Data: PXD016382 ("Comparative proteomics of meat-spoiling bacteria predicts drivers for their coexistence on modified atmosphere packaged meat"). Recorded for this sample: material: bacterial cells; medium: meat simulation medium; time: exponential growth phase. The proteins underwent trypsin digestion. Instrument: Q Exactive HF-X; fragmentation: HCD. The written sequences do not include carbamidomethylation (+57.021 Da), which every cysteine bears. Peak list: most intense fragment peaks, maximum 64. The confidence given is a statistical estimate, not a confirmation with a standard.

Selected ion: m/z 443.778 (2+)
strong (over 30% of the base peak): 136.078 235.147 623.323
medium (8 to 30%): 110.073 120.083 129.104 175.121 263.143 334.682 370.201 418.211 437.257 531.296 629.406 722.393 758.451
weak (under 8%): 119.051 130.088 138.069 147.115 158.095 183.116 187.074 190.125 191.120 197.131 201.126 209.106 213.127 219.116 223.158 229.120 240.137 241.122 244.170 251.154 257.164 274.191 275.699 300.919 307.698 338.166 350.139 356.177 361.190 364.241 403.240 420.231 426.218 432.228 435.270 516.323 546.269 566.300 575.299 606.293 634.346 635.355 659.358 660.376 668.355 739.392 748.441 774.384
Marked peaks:
* 175.121 = y(1)
* 758.451 = y(6)
* 629.406 = y(5)
* 274.191 = y(2)
* 516.323 = y(4)
* 257.164 = y(2)-NH3
* 240.137 = b(2)-H2O
* 158.095 = y(1)-NH3
* 403.240 = y(3)
* 241.122 = b(2)-NH3
Interpretation: KELIEVR (confidence 90%)
Formula: C39H71N11O12; Calculated monoisotopic mass: 885.5284 Da; Matched intensity: 12%; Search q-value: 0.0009; Source protein: Quaternary amine transport ATP-binding protein (opuAA, A0A1D2KA31); Residues: 97-103; Taxon: Brochothrix thermosphacta; Observed mass: 885.541 Da; Stretches of unproven order: none
Probably co-isolated: YVGEYVR [z=2] - b(2) 263.143, y(3) 437.257, y(4) 566.300, y(5) 623.323, y(6) 722.393